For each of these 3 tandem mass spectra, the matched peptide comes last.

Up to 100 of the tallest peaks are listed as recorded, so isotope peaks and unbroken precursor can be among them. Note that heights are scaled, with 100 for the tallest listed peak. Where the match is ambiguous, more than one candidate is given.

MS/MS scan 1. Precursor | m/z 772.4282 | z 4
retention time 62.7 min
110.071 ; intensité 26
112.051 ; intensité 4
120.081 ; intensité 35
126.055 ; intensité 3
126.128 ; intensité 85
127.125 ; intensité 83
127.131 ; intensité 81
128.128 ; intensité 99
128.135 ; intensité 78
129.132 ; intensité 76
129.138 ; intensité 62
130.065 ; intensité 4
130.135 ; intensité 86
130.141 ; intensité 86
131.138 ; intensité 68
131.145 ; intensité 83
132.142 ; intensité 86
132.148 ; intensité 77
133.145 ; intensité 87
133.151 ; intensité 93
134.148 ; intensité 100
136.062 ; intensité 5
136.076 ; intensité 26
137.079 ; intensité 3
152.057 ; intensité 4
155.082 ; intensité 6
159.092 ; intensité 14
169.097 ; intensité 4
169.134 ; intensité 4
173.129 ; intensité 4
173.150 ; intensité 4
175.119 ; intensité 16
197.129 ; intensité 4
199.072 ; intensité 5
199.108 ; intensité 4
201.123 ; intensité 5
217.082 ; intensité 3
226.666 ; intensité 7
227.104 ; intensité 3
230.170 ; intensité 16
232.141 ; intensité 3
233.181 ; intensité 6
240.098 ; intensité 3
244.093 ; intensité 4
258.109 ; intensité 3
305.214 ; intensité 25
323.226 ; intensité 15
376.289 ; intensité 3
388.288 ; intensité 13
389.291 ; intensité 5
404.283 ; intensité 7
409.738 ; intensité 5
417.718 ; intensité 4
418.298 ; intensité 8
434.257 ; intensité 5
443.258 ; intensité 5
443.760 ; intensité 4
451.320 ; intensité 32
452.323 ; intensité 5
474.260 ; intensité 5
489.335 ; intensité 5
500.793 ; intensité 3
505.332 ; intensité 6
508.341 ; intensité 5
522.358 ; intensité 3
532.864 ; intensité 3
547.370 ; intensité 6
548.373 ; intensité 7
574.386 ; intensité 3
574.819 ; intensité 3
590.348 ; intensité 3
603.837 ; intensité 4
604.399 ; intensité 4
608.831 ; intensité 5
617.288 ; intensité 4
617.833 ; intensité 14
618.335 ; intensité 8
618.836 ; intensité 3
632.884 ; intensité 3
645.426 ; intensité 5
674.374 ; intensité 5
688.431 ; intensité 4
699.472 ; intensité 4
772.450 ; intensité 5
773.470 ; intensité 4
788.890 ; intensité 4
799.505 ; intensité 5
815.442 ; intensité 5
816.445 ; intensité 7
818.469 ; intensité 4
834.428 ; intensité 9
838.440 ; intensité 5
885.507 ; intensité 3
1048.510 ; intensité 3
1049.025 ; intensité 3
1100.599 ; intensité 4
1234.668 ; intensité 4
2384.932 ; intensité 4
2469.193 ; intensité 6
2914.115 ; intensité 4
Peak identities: 134.148: reporter ion, 128.128: reporter ion, 133.151: reporter ion, 133.145: reporter ion, 132.142: reporter ion, 130.141: reporter ion, 130.135: reporter ion, 126.128: reporter ion, 131.145: reporter ion, 127.125: reporter ion, 127.131: reporter ion, 128.135: reporter ion, 132.148: reporter ion, 129.132: reporter ion, 131.138: reporter ion, 129.138: reporter ion, 120.081: imm F, 451.320: y1, 136.076: imm Y, 305.214: intact tag, 617.833: b8 2+, 618.335: b8 2+ iso1, 409.738: b4 2+, 838.440: b12 2+, 674.374: b9 2+, 452.323: y1 iso1, 608.831: b8-H2O 2+, 1234.668: b8, 818.469: b4, 137.079: imm Y iso1, 618.836: b8 2+ iso2, 500.793: b6-H2O 2+, 632.884: y5 2+
First choice: (tmtpro)-RLEDLSESIVNDFAYM(ox)K(tmtpro)K(tmtpro) (90%)
Bond coverage: 6 of 17
Source protein: Transmembrane emp24 domain-containing protein 10 (TMED10, P49755)
Neutral mass: 3085.684 Da
Order not shown by the fragments: R1-D4, L5-S8, V10-D12, A14-K17

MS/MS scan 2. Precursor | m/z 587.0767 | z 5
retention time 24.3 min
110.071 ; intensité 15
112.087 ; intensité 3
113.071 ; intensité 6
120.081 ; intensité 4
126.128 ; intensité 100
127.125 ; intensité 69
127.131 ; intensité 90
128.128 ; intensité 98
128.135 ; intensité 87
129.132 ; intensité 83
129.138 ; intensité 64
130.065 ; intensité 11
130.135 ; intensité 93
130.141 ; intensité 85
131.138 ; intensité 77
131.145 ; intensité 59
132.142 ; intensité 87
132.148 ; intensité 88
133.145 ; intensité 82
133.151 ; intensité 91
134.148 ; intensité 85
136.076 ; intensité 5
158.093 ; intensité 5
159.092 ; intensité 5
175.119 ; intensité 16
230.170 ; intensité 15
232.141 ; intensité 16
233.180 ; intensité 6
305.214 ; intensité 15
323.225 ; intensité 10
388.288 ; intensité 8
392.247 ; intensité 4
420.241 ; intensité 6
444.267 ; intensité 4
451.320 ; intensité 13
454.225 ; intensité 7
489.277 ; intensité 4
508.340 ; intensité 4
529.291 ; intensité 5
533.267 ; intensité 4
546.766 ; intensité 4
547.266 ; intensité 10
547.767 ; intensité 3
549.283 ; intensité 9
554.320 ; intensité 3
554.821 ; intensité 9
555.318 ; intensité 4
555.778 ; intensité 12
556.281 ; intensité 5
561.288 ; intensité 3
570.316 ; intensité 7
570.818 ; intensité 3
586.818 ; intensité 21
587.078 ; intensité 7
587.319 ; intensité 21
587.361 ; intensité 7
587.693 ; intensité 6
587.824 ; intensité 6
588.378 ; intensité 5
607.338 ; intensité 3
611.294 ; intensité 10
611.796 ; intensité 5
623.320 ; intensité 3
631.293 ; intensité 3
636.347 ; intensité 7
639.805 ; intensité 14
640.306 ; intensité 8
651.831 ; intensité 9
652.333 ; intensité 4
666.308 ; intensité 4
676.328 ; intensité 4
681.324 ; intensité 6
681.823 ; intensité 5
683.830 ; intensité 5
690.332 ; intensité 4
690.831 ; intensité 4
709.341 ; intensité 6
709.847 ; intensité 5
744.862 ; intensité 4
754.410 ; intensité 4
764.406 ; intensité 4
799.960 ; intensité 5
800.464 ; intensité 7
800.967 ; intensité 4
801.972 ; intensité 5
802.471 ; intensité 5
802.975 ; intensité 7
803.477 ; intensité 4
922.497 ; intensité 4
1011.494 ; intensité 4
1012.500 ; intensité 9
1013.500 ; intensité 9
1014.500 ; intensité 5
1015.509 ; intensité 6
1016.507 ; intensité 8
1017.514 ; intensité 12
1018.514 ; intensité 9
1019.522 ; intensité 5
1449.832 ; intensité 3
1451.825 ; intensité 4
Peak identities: 126.128: reporter ion, 128.128: reporter ion, 130.135: reporter ion, 133.151: reporter ion, 127.131: reporter ion, 132.148: reporter ion, 128.135: reporter ion, 132.142: reporter ion, 130.141: reporter ion, 134.148: reporter ion, 129.132: reporter ion, 133.145: reporter ion, 131.138: reporter ion, 127.125: reporter ion, 129.138: reporter ion, 131.145: reporter ion, 110.071: imm H, 305.214: intact tag, 639.805: b8 2+, 451.320: y1, 547.266: b6 2+, 611.294: b7 2+, 549.283: b2, 651.831: y9-CH4SO 2+, 640.306: b8 2+ iso1, 587.078: precursor 5+, 454.225: b5 2+, 681.324: b9-H2O 2+, 529.291: y6-CH4SO 2+, 683.830: y9 2+, 159.092: imm W, 611.796: b7 2+ iso1, 681.823: b9-H2O 2+ iso1, 690.332: b9 2+, 652.333: y9-CH4SO 2+ iso1, 690.831: b9 2+ iso1, 561.288: y6 2+, 112.087: imm R-NH3, 547.767: b6 2+ iso1, 631.293: b8-NH3 2+
First choice: (tmtpro)-EDDRSWQGTADGGMM(ox)DRDHK(tmtpro) (90%); or (tmtpro)-EDDRSWQGTADGGM(ox)MDRDHK(tmtpro) (10%)
Too few site-determining ions to place the modification firmly.
Bond coverage: 9 of 19
Source protein: Scaffold attachment factor B1 (SAFB, Q15424)
Neutral mass: 2930.347 Da
Order not shown by the fragments: E1-D2, D3-S5, A10-D11, G12-M14, M15-H19

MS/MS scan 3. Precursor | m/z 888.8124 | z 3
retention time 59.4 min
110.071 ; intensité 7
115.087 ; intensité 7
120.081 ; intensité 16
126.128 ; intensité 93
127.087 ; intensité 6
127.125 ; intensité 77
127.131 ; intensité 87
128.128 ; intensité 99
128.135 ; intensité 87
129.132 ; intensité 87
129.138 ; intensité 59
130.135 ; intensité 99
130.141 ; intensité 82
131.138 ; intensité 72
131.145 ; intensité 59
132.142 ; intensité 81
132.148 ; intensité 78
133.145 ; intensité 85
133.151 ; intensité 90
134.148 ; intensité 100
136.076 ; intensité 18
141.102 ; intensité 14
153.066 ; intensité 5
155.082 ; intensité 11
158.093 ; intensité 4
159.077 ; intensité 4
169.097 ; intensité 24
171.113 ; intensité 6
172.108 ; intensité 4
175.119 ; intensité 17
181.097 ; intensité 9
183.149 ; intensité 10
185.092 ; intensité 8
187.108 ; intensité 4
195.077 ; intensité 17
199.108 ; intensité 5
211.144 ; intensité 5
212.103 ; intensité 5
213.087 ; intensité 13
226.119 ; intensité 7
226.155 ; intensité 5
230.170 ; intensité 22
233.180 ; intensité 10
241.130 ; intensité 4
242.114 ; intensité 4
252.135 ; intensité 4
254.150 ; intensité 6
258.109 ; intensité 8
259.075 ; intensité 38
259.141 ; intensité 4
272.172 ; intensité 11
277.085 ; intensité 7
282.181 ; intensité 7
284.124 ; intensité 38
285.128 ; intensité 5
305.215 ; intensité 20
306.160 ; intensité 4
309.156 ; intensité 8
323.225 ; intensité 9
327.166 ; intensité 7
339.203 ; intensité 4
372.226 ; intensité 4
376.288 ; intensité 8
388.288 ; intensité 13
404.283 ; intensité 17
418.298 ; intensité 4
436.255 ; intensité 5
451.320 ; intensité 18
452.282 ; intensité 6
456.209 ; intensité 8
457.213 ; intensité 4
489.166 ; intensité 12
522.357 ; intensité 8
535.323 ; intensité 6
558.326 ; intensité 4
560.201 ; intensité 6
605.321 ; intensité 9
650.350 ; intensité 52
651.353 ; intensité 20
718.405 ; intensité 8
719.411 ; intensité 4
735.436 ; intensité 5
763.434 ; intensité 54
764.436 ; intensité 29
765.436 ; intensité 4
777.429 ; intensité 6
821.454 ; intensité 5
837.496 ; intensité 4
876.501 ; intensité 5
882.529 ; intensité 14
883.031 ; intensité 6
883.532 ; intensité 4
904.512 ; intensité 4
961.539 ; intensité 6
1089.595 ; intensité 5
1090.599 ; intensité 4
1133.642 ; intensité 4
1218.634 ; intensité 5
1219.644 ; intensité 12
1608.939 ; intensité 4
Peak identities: 134.148: reporter ion, 128.128: reporter ion, 130.135: reporter ion, 126.128: reporter ion, 133.151: reporter ion, 127.131: reporter ion, 129.132: reporter ion, 128.135: reporter ion, 133.145: reporter ion, 130.141: reporter ion, 132.142: reporter ion, 132.148: reporter ion, 127.125: reporter ion, 131.138: reporter ion, 131.145: reporter ion, 129.138: reporter ion, 259.075: b2-H2O, 764.436: y16 3+, 305.215: intact tag, 451.320: y1, 882.529: y11 2+, 213.087: b2-CH4SO, 489.166: b4, 522.357: y2, 277.085: b2, 560.201: b5, 883.031: y11 2+ iso1, 883.532: y11 2+ iso2
First choice: (ac)-SM(ox)PDAMPLPGVGEELK(tmtpro)QAK(tmtpro) (90%)
Bond coverage: 7 of 18
Source protein: S-adenosylhomocysteine hydrolase-like protein 1 (AHCYL1, O43865)
Neutral mass: 2663.415 Da
Order not shown by the fragments: S1-M2, M6-L8, P9-Q17

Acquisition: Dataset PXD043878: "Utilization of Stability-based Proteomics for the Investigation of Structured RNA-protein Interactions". Source species: Homo sapiens. Sample conditions: strain: LNCaP; material: nuclear lysate. Digestion enzyme: trypsin. Instrument = Orbitrap Exploris 480; fragmentation = HCD.